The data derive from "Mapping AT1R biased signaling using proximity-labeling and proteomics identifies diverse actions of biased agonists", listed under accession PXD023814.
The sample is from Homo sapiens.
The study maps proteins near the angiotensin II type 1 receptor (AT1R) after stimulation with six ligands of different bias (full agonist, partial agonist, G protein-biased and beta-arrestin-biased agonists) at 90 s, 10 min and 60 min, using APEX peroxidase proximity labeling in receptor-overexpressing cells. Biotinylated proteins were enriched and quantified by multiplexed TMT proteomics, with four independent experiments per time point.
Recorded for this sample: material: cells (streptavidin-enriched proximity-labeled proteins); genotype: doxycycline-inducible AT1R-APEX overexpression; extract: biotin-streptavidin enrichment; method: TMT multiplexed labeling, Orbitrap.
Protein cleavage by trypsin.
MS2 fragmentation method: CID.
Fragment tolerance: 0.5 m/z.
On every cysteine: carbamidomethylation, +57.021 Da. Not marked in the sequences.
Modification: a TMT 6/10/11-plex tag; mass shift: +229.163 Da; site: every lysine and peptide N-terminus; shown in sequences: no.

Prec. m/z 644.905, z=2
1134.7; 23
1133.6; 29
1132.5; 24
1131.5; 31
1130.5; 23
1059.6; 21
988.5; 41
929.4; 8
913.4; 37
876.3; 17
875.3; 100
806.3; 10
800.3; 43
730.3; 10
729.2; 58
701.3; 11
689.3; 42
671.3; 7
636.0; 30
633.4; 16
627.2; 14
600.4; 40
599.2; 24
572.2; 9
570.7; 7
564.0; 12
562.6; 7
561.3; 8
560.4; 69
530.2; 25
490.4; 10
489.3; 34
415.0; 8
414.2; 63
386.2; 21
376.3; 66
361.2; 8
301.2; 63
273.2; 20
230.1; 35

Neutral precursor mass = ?
With 1.00728 as the proton mass, (m/z − 1.00728) × 2 = 1287.795 Da.

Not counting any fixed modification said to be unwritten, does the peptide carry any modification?
No.

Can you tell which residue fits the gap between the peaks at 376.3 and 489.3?
Gap 113.0: leucine or isoleucine (L/I), residue mass 113.1.

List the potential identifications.
AIWEAIK
Conf.: secure

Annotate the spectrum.
376.3 y1 +K, 489.3 y2 +I, 560.4 y3 +A, 689.3 y4 +E, 875.3 y5 +W, 988.5 y6 +I, 301.2 b1 +A, 414.2 b2 +I, 600.4 b3 +W, 729.2 b4 +E, 800.3 b5 +A, 913.4 b6 +I, 671.3 y4-H2O, 273.2 a1, 386.2 a2, 572.2 a3, 701.3 a4, 636.0 precursor-H2O²⁺, 415.0 b2 iso1, 490.4 y2 iso1, 561.3 y3 iso1, 730.3 b4 iso1, 876.3 y5 iso1

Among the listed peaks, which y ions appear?
y1, y2, y3, y4, y5 and y6.

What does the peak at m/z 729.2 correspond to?
Identity of m/z 729.2: b4 - the first 4 residues (AIWE), charge 1+.

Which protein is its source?
Bifunctional glutamate/proline--tRNA ligase (EPRS1, P07814), residues 1055 to 1061.

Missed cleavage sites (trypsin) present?
None.